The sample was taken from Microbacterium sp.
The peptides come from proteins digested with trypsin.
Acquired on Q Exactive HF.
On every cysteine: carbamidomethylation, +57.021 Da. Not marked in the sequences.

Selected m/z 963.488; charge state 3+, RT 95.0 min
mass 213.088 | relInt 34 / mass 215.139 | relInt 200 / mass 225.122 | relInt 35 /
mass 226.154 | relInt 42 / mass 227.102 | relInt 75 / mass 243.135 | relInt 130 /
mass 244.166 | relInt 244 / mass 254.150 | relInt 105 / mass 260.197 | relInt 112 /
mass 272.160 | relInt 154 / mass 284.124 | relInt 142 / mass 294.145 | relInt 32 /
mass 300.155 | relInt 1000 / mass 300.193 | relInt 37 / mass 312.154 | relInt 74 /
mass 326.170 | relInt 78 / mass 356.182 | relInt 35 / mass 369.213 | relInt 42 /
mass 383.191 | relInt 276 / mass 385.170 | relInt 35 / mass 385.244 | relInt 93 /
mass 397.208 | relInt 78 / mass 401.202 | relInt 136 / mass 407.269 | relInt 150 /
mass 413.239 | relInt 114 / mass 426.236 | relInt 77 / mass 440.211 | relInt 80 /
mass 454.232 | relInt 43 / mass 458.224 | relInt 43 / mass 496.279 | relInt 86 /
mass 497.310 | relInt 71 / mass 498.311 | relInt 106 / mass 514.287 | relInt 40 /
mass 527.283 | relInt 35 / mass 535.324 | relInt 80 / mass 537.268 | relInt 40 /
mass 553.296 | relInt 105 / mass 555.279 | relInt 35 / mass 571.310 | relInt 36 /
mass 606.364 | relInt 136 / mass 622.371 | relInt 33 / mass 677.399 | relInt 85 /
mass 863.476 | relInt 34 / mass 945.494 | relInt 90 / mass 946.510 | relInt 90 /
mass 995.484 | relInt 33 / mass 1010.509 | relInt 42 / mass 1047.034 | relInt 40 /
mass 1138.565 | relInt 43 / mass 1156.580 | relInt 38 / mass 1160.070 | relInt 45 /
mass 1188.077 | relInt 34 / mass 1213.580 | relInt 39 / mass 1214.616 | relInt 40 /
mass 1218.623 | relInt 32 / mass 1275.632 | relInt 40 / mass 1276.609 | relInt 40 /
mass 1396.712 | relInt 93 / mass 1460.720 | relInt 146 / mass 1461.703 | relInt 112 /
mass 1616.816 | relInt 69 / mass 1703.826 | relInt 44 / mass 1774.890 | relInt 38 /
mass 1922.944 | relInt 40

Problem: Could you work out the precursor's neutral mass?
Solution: 2887.442 Da, from (m/z − 1.00728) × 3.

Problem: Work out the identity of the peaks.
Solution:
  260.197 y2+
  407.269 y3+
  535.324 y4+
  606.364 y5+
  677.399 y6+
  863.476 y7+
  1010.509 y8+
  1138.565 y9+
  1275.632 y10+
  1460.720 y12+
  1616.816 y14+
  1703.826 y15+
  1774.890 y16+
  1188.077 y22++
  300.155 b3+
  413.239 b4+
  514.287 b5+
  571.310 b6+
  946.510 y8-CH4SO+
  1396.712 y12-CH4SO+
  496.279 b5-H2O+
  553.296 b6-H2O+
  272.160 a3+
  385.244 a4+
  215.139 LT internal
  225.122 EL-H2O internal
  227.102 PE internal
  243.135 EL internal
  284.124 GPE internal
  369.213 LTGP internal
  385.170 TGPE internal
  397.208 PEGI internal
  401.202 GELT internal

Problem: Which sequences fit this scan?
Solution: IGELTGPEGIFASGVGQHQM[Oxidation]WAAQFIK, 99%